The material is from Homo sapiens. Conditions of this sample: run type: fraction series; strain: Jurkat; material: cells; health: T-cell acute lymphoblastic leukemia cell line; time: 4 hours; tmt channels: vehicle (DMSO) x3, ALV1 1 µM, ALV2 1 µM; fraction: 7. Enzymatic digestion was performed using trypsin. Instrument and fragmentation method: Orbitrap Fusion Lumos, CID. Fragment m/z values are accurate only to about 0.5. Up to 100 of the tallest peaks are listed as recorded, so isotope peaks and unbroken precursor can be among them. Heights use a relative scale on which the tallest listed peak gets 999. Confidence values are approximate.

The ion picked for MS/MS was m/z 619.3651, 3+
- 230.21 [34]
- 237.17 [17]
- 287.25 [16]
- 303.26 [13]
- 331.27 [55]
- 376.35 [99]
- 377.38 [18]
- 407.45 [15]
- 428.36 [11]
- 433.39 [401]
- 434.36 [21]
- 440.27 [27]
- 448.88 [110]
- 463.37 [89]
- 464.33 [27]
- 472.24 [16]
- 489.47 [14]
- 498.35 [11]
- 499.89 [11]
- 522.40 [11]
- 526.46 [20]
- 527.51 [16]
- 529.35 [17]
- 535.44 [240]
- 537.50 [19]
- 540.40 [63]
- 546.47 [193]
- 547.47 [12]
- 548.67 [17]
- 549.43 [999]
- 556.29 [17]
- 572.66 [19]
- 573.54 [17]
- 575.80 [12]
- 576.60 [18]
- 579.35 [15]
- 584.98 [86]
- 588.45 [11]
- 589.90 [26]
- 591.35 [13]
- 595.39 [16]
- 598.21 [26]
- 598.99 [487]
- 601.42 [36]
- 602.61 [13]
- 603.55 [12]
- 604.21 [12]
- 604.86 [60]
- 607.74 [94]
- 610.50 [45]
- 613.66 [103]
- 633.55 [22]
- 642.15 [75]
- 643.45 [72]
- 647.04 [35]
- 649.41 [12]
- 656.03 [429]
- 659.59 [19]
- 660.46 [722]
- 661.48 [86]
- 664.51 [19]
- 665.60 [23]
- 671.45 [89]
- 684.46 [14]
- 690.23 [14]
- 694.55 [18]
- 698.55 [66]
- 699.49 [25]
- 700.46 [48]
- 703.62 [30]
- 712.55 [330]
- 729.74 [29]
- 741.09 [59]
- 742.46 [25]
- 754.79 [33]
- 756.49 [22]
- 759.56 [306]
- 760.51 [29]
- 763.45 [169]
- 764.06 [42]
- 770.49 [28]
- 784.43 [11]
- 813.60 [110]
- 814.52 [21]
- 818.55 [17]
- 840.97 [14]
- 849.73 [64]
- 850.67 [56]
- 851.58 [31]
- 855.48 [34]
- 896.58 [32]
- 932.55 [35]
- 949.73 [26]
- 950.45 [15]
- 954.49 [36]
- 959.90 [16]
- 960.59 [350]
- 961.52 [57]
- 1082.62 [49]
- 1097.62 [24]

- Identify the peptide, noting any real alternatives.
  (tmt)-TPTLGGGFHVNLGK(tmt)
Reliability: 0.99

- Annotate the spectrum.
  331.27 [b1] | 376.35 [y1] | 377.38 [y1+i] | 433.39 [y2] | 434.36 [y2+i] | 448.88 [y6^2] | 546.47 [y3] | 547.47 [y3+i] | 549.43 [b9^2] | 598.99 [b10^2] | 607.74 [y10^2] | 613.66 [prec-H2O^3] | 643.45 [y4-NH3] | 656.03 [b11^2] | 660.46 [y4] | 661.48 [y4+i] | 671.45 [a5] | 712.55 [b12^2] | 741.09 [b13^2] | 756.49 [b6] | 759.56 [y5] | 760.51 [y5+i] | 763.45 [y13^2] | 813.60 [b7] | 814.52 [b7+i] | 896.58 [y6] | 960.59 [b8] | 961.52 [b8+i] | 1097.62 [b9]

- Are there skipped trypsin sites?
  None.

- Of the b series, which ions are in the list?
  b1, b6, b7, b8, b9, b10, b11, b12 and b13.

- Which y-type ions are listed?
  y1, y2, y3, y4, y5, y6, y10 and y13.

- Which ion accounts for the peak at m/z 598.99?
  m/z 598.99, ion b10^2, the first 10 residues (TPTLGGGFHV), charge 2+.